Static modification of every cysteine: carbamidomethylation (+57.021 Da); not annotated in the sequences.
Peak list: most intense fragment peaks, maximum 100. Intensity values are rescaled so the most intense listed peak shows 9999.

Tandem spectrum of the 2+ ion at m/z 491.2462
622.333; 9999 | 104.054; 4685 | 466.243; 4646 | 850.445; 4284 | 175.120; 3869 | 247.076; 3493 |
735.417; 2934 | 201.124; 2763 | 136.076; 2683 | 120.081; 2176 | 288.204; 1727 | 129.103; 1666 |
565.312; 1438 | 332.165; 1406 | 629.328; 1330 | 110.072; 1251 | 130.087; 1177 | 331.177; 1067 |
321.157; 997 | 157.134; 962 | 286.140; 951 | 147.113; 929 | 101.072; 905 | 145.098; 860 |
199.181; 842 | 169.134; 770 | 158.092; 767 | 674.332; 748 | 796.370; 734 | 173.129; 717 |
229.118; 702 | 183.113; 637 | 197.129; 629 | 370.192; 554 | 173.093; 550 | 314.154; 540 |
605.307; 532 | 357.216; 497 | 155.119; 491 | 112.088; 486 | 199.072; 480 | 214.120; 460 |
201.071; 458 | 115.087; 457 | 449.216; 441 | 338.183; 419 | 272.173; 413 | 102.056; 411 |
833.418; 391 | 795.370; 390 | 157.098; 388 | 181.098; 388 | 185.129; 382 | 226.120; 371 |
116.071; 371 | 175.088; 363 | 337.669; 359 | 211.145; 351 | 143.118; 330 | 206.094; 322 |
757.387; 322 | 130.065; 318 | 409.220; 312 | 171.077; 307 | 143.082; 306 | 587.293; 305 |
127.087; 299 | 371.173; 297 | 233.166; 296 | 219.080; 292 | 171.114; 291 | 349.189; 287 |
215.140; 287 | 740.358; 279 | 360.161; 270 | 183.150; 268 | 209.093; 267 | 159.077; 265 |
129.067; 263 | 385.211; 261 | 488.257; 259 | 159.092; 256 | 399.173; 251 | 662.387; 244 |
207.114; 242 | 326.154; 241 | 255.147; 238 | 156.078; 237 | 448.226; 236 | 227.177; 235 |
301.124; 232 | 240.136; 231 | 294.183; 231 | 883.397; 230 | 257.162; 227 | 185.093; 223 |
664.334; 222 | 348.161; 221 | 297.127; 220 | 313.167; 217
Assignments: 622.333 -> y6, 104.054 -> Imm-M, 466.243 -> y4, 850.445 -> y8, 175.120 -> y1, 247.076 -> b2, 735.417 -> y7, 201.124 -> int N(+0.98)L-CO, 136.076 -> Imm-Y, 129.103 -> int GV-CO, 565.312 -> y5, 332.165 -> a3, 321.157 -> y2-NH3, 286.140 -> int N(+0.98)LG, 101.072 -> int GA-CO, 158.092 -> y1-NH3, 229.118 -> int N(+0.98)L, 605.307 -> y6-NH3, 112.088 -> Imm-R-NH3, 214.120 -> int GVG, 449.216 -> y4-NH3, 338.183 -> y2, 833.418 -> y8-NH3, 157.098 -> int GV, 143.118 -> int LG-CO, 409.220 -> y3, 219.080 -> a2, 171.114 -> int LG, 360.161 -> b3, 129.067 -> int GA, 385.211 -> int N(+0.98)LGV, 399.173 -> b4-H2O
Match: MN(+0.98)LGVGAYR
Confidence in the match: almost certain, 99%
Elemental formula: C42H68N12O13S
Theoretical neutral mass: 980.4750 Da
Precursor mass error: +2.9 ppm
Explained intensity: 62%
Backbone bonds with an ion: 8 of 8
Protein: Aspartate aminotransferase, mitochondrial (GOT2, P00505)
Protein positions: 60-68
Observed mass: 980.478 Da
Stretches of unproven order: none

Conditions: Species of origin: Homo sapiens. Experimental condition: method: Q Exactive, LC-MS/MS. Proteins were digested with trypsin. Spectra were acquired by HCD fragmentation.